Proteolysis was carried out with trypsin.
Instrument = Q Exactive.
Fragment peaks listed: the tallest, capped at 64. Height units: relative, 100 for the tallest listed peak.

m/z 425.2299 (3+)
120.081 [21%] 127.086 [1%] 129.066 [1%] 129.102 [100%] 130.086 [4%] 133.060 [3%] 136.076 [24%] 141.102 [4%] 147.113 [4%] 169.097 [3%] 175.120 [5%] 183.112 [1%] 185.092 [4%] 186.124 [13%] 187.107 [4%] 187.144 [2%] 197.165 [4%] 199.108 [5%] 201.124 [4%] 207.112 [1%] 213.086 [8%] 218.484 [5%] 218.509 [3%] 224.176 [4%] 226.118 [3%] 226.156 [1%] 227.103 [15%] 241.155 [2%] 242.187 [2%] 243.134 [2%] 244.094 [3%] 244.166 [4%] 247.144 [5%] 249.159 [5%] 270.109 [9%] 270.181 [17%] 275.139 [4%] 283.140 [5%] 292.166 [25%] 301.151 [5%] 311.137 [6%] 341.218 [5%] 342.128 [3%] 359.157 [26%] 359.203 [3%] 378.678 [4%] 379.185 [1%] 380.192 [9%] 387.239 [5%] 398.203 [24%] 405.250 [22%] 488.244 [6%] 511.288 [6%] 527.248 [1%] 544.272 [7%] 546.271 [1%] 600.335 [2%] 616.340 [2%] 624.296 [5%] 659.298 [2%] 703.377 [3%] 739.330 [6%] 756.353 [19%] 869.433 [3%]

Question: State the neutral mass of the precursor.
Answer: 1272.668 Da, where the mass equals 3 times (m/z − 1.00728).

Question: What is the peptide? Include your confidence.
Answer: IYKIPDGKPEN - 98%

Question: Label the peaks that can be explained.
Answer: y1 = 133.060 | immonium Y = 136.076 | y2-H2O = 244.094 | a2 = 249.159 | internal-PDG = 270.109 | internal-DGK = 301.151 | y3-NH3 = 342.128 | y3 = 359.157 | y7^2 = 378.678 | b3-H2O = 387.239 | internal-PDGK = 398.203 | b3 = 405.250 | y5-NH3 = 527.248 | y5 = 544.272 | internal-PDGKPE = 624.296 | y6 = 659.298 | y7-NH3 = 739.330 | y7 = 756.353 | y8 = 869.433

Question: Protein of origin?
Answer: Inorganic pyrophosphatase (AA0117_g6906, A0A177DNM8, Alternaria alternata), residues 192 to 202 (other genes whose proteins hold it: 3).